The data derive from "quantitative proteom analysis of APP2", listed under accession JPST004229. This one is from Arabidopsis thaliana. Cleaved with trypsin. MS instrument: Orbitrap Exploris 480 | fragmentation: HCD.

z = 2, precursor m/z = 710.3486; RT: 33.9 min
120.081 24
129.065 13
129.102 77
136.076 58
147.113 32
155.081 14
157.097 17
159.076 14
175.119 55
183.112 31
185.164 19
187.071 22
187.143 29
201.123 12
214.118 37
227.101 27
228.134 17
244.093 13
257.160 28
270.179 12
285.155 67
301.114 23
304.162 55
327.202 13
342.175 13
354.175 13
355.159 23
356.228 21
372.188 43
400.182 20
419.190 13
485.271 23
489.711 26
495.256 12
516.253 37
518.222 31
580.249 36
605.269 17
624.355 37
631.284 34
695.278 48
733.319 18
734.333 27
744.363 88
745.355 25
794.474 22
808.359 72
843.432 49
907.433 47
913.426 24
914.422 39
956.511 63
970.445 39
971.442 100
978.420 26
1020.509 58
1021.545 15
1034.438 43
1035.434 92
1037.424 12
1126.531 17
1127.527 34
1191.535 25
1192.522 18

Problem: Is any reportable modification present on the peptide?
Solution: Yes. To report: oxidation on M14.

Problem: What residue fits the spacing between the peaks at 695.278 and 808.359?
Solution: The separation is 113.081, consistent with leucine or isoleucine (L/I) at residue mass 113.084.

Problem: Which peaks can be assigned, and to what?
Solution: 159.076 -> a2; 175.119 -> y1; 187.071 -> b2; 244.093 -> b3; 301.114 -> b4; 372.188 -> a5; 400.182 -> b5; 495.256 -> b6-H2O; 516.253 -> y6-CH4SO; 580.249 -> y6; 695.278 -> y7; 744.363 -> y8-CH4SO; 808.359 -> y8; 843.432 -> y9-CH4SO; 907.433 -> y9; 956.511 -> y10-CH4SO; 1020.509 -> y10

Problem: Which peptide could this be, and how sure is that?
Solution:
- GEGGVLVIDGGGSM[+15.9949]R - 0.99
Further peaks fit a co-eluting peptide: GAVGVGPM[+15.9949]QWDER/2 at m/z 709.33, with 129.065 -> b2; 228.134 -> b3; 285.155 -> b4; 304.162 -> y2; 419.190 -> y3; 605.269 -> y4; 1034.438 -> y8